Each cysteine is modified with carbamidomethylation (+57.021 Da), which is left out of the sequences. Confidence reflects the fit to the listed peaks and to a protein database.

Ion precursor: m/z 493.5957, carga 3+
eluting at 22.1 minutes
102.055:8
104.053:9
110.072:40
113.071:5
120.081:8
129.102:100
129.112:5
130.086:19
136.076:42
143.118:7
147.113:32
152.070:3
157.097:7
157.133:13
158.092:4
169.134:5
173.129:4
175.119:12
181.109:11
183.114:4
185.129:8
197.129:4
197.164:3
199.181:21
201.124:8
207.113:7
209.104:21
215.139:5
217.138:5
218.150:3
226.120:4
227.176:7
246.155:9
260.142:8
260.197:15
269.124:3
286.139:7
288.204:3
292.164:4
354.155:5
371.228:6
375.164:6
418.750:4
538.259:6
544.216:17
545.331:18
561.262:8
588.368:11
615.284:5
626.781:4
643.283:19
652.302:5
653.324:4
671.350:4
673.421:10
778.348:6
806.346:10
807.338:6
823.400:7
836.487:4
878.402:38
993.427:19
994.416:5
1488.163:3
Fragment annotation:
102.055: imm. E
110.072: imm. H
129.102: y1-H2O
130.086: y1-NH3
136.076: imm. Y
147.113: y1
181.109: a2
209.104: b2
260.197: y2
286.139: int. GVE
354.155: b3-H2O
371.228: y3-H2O
418.750: y7²⁺
544.216: b5
545.331: y5
615.284: a6
643.283: b6
671.350: y12²⁺
673.421: y6
778.348: a7
806.346: b7
836.487: y7
Best match: HAYGDVYKGVEIK (prob. 0.99)
Mods: none
Elemental formula: C68H103N17O20
Source protein: Isocitrate dehydrogenase [NADP] (ANACAC_00151, B0M9I3)
Residues whose order the peaks leave open: Y3-D5, G9-E11

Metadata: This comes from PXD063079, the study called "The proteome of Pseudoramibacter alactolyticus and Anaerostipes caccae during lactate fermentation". The study covers Anaerostipes caccae and Pseudoramibacter alactolyticus. The sample: material: cells; time: mid-exponential phase. The digest was prepared with trypsin. Which instrument and fragmentation? Q Exactive and HCD.